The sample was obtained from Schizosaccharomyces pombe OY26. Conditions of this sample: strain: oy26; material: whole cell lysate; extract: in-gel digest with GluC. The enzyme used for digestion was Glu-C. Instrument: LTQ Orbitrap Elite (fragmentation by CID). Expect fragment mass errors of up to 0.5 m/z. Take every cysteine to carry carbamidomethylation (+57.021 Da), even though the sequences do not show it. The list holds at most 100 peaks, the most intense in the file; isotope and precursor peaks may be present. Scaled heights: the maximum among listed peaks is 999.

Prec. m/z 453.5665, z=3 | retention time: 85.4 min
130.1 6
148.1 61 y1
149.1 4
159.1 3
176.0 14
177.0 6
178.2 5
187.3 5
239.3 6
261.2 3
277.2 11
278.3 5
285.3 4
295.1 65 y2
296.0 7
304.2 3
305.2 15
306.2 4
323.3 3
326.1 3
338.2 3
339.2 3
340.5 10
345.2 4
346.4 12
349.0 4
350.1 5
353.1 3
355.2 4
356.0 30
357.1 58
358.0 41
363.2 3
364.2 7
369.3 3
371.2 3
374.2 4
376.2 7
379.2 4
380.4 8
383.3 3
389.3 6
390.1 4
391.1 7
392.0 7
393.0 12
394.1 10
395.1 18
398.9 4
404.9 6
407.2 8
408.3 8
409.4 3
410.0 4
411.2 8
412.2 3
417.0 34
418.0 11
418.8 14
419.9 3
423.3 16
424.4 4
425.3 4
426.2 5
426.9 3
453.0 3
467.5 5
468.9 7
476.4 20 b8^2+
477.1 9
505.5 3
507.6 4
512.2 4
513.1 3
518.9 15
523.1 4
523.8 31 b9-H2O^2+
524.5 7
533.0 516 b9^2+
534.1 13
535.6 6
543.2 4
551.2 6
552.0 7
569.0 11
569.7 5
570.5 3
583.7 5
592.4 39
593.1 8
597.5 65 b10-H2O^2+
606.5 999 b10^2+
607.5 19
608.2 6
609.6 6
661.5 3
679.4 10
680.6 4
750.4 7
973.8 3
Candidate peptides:
  HTIAWARDLFE (secure, 99%)
Mods: none | Chemical formula: C63H91N17O17 | Theoretical neutral mass: 1357.6779 Da | Protein match: Ubiquitin-activating enzyme E1 1 (ptr3, O94609) | Position in protein: 604-614 | Species: Schizosaccharomyces pombe | Neutral mass: 1357.678 Da | Residues the ladder does not order: H1-D8